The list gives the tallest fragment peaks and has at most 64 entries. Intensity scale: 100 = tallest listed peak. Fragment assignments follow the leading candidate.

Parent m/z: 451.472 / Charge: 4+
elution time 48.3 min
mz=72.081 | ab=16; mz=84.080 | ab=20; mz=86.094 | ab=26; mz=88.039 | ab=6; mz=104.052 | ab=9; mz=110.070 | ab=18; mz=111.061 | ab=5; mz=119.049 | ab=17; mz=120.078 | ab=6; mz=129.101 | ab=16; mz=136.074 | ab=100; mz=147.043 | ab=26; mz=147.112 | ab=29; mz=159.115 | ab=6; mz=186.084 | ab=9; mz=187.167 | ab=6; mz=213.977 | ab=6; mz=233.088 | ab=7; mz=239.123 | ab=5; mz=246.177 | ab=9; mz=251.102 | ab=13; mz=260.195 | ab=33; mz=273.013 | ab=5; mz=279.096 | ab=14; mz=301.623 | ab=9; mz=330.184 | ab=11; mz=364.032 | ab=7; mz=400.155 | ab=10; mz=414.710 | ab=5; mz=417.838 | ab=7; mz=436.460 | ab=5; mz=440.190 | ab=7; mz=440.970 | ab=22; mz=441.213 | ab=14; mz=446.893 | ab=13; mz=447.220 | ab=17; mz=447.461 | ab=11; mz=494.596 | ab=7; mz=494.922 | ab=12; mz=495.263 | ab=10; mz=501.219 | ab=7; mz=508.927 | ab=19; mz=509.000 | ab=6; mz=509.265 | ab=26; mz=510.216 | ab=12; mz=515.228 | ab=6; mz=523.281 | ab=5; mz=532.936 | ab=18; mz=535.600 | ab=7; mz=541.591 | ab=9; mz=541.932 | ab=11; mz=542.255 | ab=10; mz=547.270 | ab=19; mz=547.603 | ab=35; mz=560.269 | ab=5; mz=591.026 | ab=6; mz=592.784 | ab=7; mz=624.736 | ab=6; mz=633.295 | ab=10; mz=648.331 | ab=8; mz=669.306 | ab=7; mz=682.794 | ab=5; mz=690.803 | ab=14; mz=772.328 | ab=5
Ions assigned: no ion series assigned
Rank 1: unassigned

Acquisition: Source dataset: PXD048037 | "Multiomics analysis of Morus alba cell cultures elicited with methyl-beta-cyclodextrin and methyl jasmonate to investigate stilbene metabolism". Organism(s): Morus alba. Sample details: material: suspension culture cells; extract: total protein, phenol extraction, tryptic digest. Enzyme used for proteolysis: trypsin. Data were collected with CID fragmentation on 6550 iFunnel Q-TOF LC/MS.